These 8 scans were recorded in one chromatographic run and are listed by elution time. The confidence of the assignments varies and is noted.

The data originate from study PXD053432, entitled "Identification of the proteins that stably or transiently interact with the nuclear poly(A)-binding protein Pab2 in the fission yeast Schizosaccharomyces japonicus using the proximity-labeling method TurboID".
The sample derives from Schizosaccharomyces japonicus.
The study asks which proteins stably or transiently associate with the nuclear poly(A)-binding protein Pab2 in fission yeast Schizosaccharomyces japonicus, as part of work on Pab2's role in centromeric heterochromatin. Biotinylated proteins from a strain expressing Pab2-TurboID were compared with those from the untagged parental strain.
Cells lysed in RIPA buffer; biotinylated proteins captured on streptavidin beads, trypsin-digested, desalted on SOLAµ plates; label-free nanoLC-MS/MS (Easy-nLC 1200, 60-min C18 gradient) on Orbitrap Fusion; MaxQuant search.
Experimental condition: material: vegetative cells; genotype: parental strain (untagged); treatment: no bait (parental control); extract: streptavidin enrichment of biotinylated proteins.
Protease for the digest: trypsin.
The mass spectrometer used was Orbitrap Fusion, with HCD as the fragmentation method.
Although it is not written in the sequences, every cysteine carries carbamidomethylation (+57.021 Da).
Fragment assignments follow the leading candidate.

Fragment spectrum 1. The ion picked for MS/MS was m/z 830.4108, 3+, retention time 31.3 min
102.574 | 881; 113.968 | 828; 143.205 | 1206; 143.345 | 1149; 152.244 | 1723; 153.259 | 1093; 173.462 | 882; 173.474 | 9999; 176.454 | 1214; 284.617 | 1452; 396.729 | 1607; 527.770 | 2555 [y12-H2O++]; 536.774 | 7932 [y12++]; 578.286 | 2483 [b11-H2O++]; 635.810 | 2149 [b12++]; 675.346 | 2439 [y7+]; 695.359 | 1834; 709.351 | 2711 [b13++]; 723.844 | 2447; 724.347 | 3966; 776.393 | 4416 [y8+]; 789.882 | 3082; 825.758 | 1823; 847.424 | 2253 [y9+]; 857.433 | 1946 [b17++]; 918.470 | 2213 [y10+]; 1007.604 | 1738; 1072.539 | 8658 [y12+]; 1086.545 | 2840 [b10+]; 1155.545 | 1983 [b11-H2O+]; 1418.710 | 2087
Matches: {"VETHNHPTAVSPFPGAATGSGGEIR": 0.90}
Elemental formula: C107H165N33O36 | Matched intensity: 53%

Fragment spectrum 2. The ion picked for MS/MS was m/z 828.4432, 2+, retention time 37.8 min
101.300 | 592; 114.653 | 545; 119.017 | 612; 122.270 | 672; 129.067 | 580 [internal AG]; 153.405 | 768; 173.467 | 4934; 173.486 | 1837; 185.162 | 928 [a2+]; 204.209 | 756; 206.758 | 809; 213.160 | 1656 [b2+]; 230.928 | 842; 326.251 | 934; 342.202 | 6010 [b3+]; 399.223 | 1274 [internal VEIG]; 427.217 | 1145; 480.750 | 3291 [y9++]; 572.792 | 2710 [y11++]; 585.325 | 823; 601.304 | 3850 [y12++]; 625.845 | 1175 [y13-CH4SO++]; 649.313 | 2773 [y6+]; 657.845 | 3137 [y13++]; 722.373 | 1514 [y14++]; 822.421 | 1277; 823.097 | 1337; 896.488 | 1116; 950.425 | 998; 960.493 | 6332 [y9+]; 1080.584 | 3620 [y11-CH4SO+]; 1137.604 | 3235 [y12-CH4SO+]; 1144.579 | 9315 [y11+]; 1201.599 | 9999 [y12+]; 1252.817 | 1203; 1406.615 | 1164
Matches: {"LVEIGPSPTLAGM[Oxidation]AQR": 0.90}
Elemental formula: C71H122N20O23S | Matched intensity: 73%

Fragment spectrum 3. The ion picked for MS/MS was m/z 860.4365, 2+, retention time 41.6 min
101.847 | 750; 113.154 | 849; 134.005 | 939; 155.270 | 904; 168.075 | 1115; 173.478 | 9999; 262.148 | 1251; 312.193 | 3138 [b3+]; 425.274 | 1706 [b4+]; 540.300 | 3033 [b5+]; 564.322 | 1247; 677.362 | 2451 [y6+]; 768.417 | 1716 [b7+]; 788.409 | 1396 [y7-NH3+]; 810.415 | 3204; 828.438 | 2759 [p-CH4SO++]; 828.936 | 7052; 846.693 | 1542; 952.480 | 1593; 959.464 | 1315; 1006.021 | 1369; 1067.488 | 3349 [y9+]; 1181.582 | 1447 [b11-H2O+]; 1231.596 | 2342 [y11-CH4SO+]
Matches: {"TPLLDIDM[Oxidation]QGVM[Oxidation]QVK": 0.90}
Elemental formula: C73H126N18O25S2 | Matched intensity: 41%

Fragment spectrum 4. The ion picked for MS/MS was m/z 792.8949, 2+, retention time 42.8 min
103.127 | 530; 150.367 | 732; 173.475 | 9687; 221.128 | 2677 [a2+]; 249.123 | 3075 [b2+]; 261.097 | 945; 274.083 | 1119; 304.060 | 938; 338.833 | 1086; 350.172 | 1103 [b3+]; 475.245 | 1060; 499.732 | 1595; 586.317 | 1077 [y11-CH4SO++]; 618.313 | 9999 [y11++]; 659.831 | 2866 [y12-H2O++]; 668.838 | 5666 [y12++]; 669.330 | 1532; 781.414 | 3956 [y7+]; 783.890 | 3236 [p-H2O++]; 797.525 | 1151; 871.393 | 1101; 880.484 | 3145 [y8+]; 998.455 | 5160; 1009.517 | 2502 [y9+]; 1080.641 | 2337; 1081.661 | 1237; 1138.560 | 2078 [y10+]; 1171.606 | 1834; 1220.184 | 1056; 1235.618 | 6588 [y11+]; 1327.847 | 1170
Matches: {"TFTPEEVSSM[Oxidation]VLTK": 0.90}
Elemental formula: C69H113N15O25S | Matched intensity: 58%

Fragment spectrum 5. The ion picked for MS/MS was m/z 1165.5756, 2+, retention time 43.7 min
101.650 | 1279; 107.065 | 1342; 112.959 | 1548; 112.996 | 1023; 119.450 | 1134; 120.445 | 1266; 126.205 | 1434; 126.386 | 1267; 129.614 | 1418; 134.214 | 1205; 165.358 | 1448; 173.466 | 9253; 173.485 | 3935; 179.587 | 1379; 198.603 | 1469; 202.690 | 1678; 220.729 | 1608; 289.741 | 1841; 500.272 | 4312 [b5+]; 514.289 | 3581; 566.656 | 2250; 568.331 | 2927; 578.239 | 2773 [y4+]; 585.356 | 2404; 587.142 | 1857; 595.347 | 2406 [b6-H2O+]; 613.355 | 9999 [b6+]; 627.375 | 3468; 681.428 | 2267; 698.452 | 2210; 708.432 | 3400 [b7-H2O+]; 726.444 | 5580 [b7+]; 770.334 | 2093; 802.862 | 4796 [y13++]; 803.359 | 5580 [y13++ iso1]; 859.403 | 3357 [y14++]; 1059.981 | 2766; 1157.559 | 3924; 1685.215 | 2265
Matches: {"VLTGELLPTTGEIYQHENCR": 0.60, "something else": 0.40}

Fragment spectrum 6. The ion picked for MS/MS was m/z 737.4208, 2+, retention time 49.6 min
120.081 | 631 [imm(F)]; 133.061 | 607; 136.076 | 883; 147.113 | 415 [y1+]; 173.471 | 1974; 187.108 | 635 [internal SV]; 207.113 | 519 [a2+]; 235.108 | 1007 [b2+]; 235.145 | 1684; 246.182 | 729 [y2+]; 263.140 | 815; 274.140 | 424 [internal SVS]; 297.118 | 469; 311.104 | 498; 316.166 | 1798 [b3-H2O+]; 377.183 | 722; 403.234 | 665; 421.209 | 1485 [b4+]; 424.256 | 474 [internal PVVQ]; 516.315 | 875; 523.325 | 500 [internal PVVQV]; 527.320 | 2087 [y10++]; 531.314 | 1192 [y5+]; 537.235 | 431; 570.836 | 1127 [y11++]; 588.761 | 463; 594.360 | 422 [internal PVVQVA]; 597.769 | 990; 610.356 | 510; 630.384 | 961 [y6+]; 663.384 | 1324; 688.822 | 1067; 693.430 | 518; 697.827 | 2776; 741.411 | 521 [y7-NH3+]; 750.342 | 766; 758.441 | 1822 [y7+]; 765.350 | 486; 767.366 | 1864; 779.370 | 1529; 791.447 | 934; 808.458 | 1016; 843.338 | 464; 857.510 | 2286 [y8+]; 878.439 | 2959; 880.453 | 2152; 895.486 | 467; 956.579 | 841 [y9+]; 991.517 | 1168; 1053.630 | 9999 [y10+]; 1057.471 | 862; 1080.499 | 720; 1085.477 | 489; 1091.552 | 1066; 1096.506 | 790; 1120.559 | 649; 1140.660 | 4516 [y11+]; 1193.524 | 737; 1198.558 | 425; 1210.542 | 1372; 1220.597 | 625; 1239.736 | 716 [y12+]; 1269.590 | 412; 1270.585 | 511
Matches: {"FSVSPVVQVAVDVK": 0.99}
Elemental formula: C68H112N16O20 | Matched intensity: 47%
Probably co-isolated: LGEHNIDVLEGNEQFINAAK, charge 3, m/z 737.71; its peaks: y5+ 516.315, y6+ 663.384, b7+ 779.370, y7+ 791.447, b8+ 878.439, b9+ 991.517, y10+ 1091.552, b10+ 1120.559, y11+ 1220.597

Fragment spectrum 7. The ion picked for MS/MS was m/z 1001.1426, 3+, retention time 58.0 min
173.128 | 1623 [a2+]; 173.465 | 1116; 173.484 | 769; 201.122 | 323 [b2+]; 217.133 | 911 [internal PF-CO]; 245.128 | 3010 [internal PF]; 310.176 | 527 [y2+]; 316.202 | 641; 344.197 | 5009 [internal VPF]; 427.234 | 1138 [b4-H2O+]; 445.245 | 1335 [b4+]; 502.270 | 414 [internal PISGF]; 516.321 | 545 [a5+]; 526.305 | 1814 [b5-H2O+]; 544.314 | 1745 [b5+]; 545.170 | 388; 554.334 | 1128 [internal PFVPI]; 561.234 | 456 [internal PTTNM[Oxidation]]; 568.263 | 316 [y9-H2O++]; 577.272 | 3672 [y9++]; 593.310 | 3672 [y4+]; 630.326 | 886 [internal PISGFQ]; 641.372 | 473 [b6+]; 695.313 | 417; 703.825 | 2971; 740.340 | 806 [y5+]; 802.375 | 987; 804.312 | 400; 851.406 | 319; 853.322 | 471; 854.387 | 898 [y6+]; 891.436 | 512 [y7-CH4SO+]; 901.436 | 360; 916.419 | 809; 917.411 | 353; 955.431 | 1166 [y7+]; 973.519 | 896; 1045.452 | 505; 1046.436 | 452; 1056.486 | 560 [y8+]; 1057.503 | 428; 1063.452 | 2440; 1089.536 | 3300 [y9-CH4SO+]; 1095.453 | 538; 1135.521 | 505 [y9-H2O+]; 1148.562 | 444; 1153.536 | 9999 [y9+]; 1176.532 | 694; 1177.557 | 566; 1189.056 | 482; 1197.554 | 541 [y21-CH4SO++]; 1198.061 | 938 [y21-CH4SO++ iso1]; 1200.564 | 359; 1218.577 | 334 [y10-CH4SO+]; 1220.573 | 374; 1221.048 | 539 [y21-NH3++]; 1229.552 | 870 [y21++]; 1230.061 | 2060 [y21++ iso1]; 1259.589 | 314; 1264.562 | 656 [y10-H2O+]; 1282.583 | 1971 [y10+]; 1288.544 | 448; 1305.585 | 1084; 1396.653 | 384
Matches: {"TVPFVPISGFQGDNM[Oxidation]IEPTTNM[Oxidation]PWYK": 0.90}
Elemental formula: C137H201N31O41S2 | Matched intensity: 73%

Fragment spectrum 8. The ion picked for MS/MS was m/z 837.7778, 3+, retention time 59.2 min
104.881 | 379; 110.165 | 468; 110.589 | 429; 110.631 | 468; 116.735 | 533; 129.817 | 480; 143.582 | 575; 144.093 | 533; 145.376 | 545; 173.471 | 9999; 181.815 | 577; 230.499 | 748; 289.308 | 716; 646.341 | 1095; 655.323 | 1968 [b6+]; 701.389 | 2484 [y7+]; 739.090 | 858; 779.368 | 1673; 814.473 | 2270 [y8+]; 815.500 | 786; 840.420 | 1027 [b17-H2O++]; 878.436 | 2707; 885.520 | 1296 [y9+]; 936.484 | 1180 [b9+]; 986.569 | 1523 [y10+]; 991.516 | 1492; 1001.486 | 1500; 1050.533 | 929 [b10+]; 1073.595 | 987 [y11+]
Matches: {"EHGFALPAINVTSTSTAIAALEAAR": 0.90}
Elemental formula: C110H179N31O36 | Matched intensity: 34%